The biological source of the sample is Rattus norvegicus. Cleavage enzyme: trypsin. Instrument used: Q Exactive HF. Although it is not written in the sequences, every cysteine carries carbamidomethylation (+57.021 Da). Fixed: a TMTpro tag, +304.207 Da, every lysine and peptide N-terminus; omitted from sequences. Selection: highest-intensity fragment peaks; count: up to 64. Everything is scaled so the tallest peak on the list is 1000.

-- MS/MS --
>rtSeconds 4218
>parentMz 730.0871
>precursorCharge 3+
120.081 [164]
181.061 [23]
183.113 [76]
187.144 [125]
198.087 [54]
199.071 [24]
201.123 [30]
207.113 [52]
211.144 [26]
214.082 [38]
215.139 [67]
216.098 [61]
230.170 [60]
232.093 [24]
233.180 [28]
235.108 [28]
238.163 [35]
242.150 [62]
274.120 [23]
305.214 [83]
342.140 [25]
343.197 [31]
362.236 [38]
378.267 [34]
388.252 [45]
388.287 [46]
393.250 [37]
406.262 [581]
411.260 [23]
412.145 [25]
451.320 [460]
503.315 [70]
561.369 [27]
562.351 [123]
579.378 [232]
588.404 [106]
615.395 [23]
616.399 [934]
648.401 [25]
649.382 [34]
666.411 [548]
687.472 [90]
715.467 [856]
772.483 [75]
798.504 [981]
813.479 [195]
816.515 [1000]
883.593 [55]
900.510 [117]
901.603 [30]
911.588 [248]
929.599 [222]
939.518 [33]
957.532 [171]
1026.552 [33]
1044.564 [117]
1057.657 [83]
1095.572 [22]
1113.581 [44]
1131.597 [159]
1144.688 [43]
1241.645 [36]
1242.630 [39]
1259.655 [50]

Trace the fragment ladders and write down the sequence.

The neutral mass calculated from the precursor m/z 730.0871 and charge 3+ is 2187.239 Da.

Starting from water plus a proton (19.018), the y series reads from the C-terminus:
y1 451.320: +432.302 = K(+304.21)
y2 579.378: +128.058 = Q
y3 666.411: +87.033 = S
y4 813.479: +147.068 = F
y5 900.510: +87.031 = S
y6 957.532: +57.022 = G
y7 1044.564: +87.032 = S
y8 1131.597: +87.033 = S
y9 1259.655: +128.058 = Q
Last y ion to MH+: 928.59 = a gap, not read here

Start at 1.007 (a proton) and follow the b series from the N-terminus:
b1 406.262: +405.255 = T with the terminal +304.21
b2 503.315: +97.053 = P
b3 616.399: +113.084 = L/I
b4 715.467: +99.068 = V
b5 816.515: +101.048 = T
b6 929.599: +113.084 = L/I
b7 1057.657: +128.058 = Q
b8 1144.688: +87.031 = S

The spectrum matches TPLVTIQSSGSFSQK, whose calculated mass is 2187.240 Da. Caveat: nothing in these steps tells L from I.

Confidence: secure
Fragment assignments:
m/z 120.081: imm. F
m/z 183.113: int. VT-H2O
m/z 187.144: int. TI-CO
m/z 198.087: int. QS-H2O
m/z 201.123: int. VT
m/z 207.113: int. SF-CO
m/z 211.144: int. PL
m/z 214.082: int. SSG-H2O
m/z 215.139: int. TI
m/z 216.098: int. QS
m/z 232.093: int. SSG
m/z 235.108: int. SF
m/z 242.150: int. IQ
m/z 305.214: intact tag
m/z 343.197: int. TIQ
m/z 378.267: a1
m/z 406.262: b1
m/z 411.260: int. PLVT
m/z 451.320: y1
m/z 503.315: b2
m/z 561.369: y2-H2O
m/z 562.351: y2-NH3
m/z 579.378: y2
m/z 588.404: a3
m/z 616.399: b3
m/z 648.401: y3-H2O
m/z 649.382: y3-NH3
m/z 666.411: y3
m/z 687.472: a4
m/z 715.467: b4
m/z 798.504: b5-H2O
m/z 813.479: y4
m/z 816.515: b5
m/z 900.510: y5
m/z 901.603: a6
m/z 911.588: b6-H2O
m/z 929.599: b6
m/z 939.518: y6-H2O
m/z 957.532: y6
m/z 1026.552: y7-H2O
m/z 1044.564: y7
m/z 1057.657: b7
m/z 1113.581: y8-H2O
m/z 1131.597: y8
m/z 1144.688: b8
m/z 1241.645: y9-H2O
m/z 1242.630: y9-NH3
m/z 1259.655: y9